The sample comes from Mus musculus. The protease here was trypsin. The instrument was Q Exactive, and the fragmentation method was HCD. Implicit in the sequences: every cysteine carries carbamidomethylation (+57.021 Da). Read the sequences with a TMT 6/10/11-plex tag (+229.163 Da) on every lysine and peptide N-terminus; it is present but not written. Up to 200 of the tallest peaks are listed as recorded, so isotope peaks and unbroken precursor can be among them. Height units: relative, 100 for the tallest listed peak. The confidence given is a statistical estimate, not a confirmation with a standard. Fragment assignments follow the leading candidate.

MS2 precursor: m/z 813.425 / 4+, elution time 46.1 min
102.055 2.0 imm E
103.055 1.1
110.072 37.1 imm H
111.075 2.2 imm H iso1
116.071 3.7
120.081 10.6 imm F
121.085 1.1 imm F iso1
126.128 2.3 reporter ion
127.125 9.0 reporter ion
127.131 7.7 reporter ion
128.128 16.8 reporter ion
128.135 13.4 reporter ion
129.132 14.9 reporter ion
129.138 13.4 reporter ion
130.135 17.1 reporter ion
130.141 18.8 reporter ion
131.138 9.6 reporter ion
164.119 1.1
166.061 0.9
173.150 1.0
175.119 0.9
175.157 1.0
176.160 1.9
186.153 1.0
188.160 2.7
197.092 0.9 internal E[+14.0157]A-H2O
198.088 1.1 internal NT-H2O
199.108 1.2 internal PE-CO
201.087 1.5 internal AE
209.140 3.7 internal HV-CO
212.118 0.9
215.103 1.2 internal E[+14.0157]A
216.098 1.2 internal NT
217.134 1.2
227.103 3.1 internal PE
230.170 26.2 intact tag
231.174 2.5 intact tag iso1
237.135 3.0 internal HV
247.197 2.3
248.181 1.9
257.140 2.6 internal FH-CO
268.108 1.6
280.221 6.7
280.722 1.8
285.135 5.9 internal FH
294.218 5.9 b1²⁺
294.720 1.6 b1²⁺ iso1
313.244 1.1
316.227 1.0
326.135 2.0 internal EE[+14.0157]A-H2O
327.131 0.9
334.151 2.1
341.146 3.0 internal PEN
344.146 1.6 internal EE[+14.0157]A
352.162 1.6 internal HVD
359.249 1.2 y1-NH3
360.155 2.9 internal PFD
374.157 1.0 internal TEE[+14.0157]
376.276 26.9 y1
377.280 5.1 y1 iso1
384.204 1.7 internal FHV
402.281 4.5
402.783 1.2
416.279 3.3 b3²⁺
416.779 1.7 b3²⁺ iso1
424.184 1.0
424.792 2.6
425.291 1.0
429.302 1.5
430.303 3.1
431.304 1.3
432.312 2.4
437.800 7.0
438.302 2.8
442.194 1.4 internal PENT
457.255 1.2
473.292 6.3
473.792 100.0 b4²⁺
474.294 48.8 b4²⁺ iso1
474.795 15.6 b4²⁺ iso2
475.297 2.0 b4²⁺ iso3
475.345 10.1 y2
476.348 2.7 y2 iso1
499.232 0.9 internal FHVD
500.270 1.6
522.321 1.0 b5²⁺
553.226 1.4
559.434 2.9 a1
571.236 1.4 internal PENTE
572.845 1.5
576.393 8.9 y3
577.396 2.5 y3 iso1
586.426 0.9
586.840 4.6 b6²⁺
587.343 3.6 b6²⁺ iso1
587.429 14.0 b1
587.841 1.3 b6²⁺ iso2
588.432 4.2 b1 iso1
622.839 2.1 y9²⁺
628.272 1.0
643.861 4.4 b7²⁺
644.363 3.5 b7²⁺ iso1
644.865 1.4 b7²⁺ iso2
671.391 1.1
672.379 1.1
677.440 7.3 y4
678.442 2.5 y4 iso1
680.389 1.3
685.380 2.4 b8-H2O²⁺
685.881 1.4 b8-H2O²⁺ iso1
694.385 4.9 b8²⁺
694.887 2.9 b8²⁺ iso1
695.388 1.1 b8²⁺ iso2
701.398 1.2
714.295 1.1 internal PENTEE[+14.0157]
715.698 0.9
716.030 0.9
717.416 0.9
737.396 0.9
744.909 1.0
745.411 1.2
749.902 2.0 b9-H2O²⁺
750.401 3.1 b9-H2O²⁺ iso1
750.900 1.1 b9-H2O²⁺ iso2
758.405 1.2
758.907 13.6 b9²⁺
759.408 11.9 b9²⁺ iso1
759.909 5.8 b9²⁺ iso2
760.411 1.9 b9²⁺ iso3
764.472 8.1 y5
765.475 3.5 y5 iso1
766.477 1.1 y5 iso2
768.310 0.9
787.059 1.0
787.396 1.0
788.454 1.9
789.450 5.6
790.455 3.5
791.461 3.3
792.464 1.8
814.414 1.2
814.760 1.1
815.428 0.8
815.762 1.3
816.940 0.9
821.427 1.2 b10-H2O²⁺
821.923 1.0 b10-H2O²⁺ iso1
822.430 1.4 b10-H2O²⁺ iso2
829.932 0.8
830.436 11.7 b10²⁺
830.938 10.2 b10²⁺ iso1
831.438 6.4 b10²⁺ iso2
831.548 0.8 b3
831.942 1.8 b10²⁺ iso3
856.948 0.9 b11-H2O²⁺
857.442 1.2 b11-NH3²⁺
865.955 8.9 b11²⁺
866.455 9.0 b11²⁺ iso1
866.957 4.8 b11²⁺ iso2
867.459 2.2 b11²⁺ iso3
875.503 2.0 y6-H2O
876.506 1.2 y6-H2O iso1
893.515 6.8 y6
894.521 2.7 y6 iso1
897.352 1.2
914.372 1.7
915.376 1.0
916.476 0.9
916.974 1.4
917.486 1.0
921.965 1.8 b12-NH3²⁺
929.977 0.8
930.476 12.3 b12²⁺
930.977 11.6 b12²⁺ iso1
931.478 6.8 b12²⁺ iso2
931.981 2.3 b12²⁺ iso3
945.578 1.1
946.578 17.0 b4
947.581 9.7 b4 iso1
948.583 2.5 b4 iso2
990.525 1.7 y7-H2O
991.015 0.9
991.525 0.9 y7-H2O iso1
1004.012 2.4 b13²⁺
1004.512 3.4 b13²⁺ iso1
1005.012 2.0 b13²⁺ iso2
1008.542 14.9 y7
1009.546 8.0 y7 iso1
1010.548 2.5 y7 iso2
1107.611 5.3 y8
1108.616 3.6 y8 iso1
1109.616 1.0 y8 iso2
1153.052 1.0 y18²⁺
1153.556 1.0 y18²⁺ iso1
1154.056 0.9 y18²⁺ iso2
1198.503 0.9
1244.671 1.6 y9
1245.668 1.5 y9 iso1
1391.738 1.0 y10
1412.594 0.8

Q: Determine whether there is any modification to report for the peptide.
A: Yes. What should be reported: methylation on E10.

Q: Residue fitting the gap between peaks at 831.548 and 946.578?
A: Here the gap is 115.030, a match for aspartate (D) with its residue mass of 115.027.

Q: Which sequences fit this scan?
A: KPFDPENTEE[+14.0157]AEFHVDESTTVK (85%); else KPFDPENTE[+14.0157]EAEFHVDESTTVK (5%)
Localization is not certain.

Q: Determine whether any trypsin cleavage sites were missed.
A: None.

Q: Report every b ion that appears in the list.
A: b1, b3, b4, b5, b6, b7, b8, b9, b10, b11, b12 and b13.